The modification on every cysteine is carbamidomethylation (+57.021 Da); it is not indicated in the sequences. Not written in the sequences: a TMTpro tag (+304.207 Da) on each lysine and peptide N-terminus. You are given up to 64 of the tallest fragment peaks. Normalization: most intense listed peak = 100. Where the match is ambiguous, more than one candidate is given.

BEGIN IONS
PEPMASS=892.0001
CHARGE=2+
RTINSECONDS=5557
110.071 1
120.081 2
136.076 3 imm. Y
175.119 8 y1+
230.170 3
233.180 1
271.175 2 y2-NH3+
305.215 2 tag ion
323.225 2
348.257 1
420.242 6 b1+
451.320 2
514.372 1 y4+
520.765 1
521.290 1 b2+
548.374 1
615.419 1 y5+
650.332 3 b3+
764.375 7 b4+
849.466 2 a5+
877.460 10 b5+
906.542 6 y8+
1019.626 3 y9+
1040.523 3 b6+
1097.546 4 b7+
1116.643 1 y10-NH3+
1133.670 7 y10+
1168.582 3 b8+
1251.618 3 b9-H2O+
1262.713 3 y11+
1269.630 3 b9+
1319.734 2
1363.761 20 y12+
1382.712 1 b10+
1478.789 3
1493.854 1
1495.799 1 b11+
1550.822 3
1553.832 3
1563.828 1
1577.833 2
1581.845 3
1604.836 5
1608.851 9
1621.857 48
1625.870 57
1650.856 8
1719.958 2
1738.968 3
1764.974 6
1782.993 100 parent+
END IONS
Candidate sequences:
  DTENIYGATLLLR, 99%
PTMs: only the fixed ones
Molecular formula: C73[13C]7H132N18[15N]2O25
Calculated monoisotopic mass: 1781.9848 Da
Mass error: +0.5 ppm
Intensity explained: 54%
Cleavages seen: 12 of 12
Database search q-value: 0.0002

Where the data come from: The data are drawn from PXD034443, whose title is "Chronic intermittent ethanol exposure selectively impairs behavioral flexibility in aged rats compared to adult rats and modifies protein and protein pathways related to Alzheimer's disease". Derived from Rattus norvegicus. Conditions of this sample: material: hippocampus; time: young adult (8 weeks old at start); tmt mix: ethanol gavage and water gavage rats; fraction: 2. Peptides were produced with trypsin as the protease. MS instrument: Q Exactive HF.